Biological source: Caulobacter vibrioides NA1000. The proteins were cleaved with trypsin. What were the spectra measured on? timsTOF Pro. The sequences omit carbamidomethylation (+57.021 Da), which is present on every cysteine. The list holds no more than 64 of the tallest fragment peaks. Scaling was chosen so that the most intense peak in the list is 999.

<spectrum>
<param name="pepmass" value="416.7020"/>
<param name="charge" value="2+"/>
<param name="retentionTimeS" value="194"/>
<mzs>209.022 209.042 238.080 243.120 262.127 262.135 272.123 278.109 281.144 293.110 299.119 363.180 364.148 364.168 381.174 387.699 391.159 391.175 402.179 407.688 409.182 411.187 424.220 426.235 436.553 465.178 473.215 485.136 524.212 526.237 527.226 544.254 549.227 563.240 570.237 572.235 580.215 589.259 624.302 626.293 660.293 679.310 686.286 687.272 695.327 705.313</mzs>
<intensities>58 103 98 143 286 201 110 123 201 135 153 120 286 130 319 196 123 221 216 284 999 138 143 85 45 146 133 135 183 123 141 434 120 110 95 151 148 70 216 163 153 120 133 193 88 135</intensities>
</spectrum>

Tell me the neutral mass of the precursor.
Result 831.389 Da; calc: (m/z − 1.00728) × 2.

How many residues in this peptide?
It contains 7 residues.

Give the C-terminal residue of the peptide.
Lysine, K.

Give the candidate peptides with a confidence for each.
HAAEYNK (near certain)

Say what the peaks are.
262.127: b3-H2O, 272.123: internal AAE, 364.148: internal AEY, 391.175: b4-H2O, 407.688: p-H2O^2+, 409.182: b4, 424.220: y3, 544.254: a5, 572.235: b5, 624.302: y5, 686.286: b6, 695.327: y6